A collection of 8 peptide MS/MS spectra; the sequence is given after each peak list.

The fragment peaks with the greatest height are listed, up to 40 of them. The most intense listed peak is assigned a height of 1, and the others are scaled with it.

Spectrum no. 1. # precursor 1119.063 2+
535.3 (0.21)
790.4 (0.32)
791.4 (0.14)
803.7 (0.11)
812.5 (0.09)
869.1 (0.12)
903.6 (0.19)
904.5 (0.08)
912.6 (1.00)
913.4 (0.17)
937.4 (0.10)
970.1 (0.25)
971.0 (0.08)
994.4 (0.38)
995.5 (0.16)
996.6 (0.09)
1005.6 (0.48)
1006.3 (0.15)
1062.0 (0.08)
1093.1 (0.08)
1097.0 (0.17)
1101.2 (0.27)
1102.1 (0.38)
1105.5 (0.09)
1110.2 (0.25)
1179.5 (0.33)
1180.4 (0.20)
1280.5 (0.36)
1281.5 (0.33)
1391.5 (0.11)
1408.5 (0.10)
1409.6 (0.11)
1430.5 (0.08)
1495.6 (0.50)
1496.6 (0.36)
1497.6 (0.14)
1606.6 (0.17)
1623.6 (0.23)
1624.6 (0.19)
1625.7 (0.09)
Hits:
#1 NIADSIQSQTGQGFGPTPYKK - firm
Monoisotopic mass: 2236.1124 Da
Assigned peaks:
535.3 → y4
790.4 → y7
791.4 → y7 13C
812.5 → y15++
869.1 → y16++
903.6 → y17-H2O++
912.6 → y17++
937.4 → y8
970.1 → y18++
994.4 → y9
995.5 → y9 13C
1005.6 → y19++
1062.0 → y20++
1105.5 → y10-NH3
1110.2 → p-H2O++
1179.5 → y11
1180.4 → y11 13C
1280.5 → y12
1281.5 → y12 13C
1391.5 → y13-NH3
1408.5 → y13
1430.5 → b14-NH3
1495.6 → y14
1496.6 → y14 13C
1606.6 → y15-NH3
1623.6 → y15
1624.6 → y15 13C

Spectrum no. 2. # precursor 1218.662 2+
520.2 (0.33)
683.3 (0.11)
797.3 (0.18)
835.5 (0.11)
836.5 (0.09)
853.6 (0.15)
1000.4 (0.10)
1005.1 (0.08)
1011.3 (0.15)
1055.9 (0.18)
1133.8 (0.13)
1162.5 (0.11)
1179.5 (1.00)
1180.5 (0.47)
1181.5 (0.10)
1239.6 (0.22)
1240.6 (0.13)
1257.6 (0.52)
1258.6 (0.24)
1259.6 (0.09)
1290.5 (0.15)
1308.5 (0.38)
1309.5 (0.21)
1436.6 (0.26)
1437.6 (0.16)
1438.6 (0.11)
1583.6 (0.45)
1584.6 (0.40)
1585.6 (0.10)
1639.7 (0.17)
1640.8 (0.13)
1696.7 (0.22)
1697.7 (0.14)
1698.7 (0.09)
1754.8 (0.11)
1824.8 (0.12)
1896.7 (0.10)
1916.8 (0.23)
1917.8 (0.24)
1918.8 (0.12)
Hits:
#1 GLGVTLAQIFKEPATINYPFEK - firm
Monoisotopic mass: 2435.3100 Da
Assigned peaks:
520.2 → y4
683.3 → y5
797.3 → y6
835.5 → b9-H2O
1000.4 → b10
1005.1 → y17++
1011.3 → y8
1055.9 → y18++
1133.8 → y20++
1162.5 → y10-NH3
1179.5 → y10
1180.5 → y10 13C
1239.6 → b12-H2O
1257.6 → b12
1258.6 → b12 13C
1290.5 → y11-H2O
1308.5 → y11
1309.5 → y11 13C
1436.6 → y12
1437.6 → y12 13C
1583.6 → y13
1584.6 → y13 13C
1639.7 → b16
1640.8 → b16 13C
1696.7 → y14
1697.7 → y14 13C
1824.8 → y15
1916.8 → b18
1917.8 → b18 13C

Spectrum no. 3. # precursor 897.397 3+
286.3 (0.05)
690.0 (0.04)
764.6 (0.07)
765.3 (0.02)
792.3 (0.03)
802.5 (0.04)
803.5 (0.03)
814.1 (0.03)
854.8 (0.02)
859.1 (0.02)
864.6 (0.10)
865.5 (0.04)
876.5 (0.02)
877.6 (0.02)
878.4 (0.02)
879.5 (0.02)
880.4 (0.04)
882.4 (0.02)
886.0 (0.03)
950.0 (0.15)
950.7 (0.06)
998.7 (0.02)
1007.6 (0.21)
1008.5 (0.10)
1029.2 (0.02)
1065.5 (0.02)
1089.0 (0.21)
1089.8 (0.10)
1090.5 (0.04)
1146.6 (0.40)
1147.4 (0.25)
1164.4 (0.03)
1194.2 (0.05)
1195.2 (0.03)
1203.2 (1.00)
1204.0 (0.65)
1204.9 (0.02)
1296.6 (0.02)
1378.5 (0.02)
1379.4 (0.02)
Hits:
#1 VWLDYDGSQVC[+45.9877]PEWYGWLHYK - firm
Monoisotopic mass: 2689.1770 Da
Assigned peaks:
286.3 → b2
690.0 → y10++
792.3 → b6
802.5 → y19+++
814.1 → y12++
864.6 → y20+++
950.0 → y15++
998.7 → y16-H2O++
1007.6 → y16++
1089.0 → y17++
1146.6 → y18++
1194.2 → y19-H2O++
1203.2 → y19++
1378.5 → y10
1379.4 → y10 13C

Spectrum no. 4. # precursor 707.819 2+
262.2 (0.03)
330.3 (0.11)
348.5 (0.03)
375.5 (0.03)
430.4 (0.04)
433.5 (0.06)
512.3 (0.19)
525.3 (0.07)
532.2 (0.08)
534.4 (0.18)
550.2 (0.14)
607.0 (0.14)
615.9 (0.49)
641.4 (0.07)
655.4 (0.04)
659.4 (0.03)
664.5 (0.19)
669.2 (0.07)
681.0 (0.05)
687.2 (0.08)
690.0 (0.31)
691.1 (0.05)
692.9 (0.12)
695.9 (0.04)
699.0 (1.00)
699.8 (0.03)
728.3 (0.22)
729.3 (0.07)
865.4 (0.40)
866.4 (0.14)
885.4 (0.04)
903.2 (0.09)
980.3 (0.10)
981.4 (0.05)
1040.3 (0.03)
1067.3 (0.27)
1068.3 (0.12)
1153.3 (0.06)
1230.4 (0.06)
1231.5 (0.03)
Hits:
#1 SPYSDHSEHLSR - firm
Monoisotopic mass: 1413.6273 Da
Assigned peaks:
262.2 → y2
330.3 → b3-H2O
433.5 → y7++
512.3 → y4
525.3 → y9-H2O++
532.2 → b5-H2O
534.4 → y9++
550.2 → b5
607.0 → y10-H2O++
615.9 → y10++
641.4 → y5
655.4 → y11-H2O++
659.4 → a6
664.5 → y11++
669.2 → b6-H2O
687.2 → b6
699.0 → p-H2O++
728.3 → y6
729.3 → y6 13C
865.4 → y7
866.4 → y7 13C
885.4 → b8-H2O
903.2 → b8
980.3 → y8
981.4 → y8 13C
1040.3 → b9
1067.3 → y9
1068.3 → y9 13C
1153.3 → b10
1230.4 → y10
1231.5 → y10 13C

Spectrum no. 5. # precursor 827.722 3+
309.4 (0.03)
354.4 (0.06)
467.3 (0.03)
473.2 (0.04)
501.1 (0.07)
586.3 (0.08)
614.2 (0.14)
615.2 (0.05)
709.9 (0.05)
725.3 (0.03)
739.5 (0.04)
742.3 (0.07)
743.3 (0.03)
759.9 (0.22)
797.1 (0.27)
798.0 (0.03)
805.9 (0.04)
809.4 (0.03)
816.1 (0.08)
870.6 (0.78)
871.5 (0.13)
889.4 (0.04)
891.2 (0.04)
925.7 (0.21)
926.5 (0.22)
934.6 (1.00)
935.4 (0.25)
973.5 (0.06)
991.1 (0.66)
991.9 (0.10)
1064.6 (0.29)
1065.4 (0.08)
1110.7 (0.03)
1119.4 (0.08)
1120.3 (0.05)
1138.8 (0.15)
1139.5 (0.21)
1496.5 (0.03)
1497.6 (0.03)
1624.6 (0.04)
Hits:
#1 GFC[+45.9877]FIQFDDDSVAYQVLKDPK - good
Monoisotopic mass: 2480.1392 Da
Assigned peaks:
473.2 → a4
501.1 → b4
586.3 → a5
614.2 → b5
615.2 → b5 13C
725.3 → b6-NH3
739.5 → y13++
742.3 → b6
743.3 → b6 13C
759.9 → y19+++
797.1 → y14++
809.4 → y7-H2O
870.6 → y15++
889.4 → b7
925.7 → y16-H2O++
934.6 → y16++
973.5 → y8-NH3
991.1 → y17++
1064.6 → y18++
1110.7 → b19-H2O++
1119.4 → b9
1120.3 → b9 13C
1139.5 → y19++

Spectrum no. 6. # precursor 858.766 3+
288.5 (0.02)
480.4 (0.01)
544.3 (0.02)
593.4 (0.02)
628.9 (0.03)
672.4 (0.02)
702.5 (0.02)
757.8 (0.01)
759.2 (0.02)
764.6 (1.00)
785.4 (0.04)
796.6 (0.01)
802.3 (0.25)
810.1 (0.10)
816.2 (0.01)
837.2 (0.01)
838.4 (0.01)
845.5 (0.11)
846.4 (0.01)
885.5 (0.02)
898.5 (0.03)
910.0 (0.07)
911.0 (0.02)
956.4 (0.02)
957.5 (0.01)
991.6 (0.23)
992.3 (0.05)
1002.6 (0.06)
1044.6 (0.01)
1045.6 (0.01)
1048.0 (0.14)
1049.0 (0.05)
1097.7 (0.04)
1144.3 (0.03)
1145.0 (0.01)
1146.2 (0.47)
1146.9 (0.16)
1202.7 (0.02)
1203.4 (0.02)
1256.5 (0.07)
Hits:
#1 GILPVIYEAPQDSDWIKDMDLR - good
Monoisotopic mass: 2573.2836 Da
Assigned peaks:
593.4 → b6
764.6 → y19+++
802.3 → y20+++
810.1 → y13++
845.5 → y14++
910.0 → y15++
956.4 → b9
957.5 → b9 13C
991.6 → y16++
1048.0 → y17++
1097.7 → y18++
1144.3 → b20++
1146.2 → y19++
1202.7 → y20++

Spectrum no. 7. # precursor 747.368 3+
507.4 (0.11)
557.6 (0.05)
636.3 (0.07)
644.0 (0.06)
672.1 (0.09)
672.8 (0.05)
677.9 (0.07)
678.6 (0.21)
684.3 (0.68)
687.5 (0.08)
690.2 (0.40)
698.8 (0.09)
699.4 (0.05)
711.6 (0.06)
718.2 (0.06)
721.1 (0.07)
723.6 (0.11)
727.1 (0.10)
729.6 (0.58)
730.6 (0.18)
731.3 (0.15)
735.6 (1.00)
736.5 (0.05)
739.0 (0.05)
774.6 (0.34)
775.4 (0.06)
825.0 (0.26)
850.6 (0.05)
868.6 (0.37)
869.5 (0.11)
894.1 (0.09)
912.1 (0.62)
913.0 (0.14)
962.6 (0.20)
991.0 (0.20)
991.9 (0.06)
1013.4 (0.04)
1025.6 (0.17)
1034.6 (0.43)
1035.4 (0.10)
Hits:
#1 ATSGTSSTSSSTATPSTPKPSTAK - firm
Monoisotopic mass: 2239.0816 Da
Assigned peaks:
507.4 → y10++
644.0 → y13++
678.6 → y14-H2O++
687.5 → y14++
690.2 → y22+++
731.3 → y15++
774.6 → y16++
825.0 → y17++
868.6 → y18++
912.1 → y19++
962.6 → y20++
991.0 → y21++
1013.4 → y10
1025.6 → y22-H2O++
1034.6 → y22++

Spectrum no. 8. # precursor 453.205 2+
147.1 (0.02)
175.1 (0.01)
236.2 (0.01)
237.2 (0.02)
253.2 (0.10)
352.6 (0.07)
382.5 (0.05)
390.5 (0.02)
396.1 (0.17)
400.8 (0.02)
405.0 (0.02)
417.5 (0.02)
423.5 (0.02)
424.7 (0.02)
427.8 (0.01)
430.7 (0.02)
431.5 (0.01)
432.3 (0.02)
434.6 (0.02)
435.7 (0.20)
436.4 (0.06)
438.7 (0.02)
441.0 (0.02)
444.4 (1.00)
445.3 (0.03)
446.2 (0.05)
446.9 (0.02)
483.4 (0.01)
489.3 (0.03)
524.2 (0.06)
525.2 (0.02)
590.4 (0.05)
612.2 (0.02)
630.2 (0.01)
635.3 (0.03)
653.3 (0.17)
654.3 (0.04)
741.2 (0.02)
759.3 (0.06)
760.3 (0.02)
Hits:
#1 DHETFEK - firm
Monoisotopic mass: 904.3927 Da
Assigned peaks:
253.2 → b2
396.1 → y6++
423.5 → y3
444.4 → p-H2O++
524.2 → y4
525.2 → y4 13C
612.2 → b5-H2O
635.3 → y5-H2O
653.3 → y5
654.3 → y5 13C
741.2 → b6-H2O
759.3 → b6
760.3 → b6 13C

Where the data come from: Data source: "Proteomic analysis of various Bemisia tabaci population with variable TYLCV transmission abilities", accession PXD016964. Derived from Bemisia tabaci. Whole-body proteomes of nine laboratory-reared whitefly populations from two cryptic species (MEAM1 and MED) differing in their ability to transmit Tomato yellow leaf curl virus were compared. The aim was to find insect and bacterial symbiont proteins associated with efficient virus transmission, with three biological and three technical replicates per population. Experimental condition: material: whole adult insects; medium: cotton seedlings. enzyme=trypsin. MS used: LTQ Orbitrap Velos. Fragment tolerance: 0.5 m/z.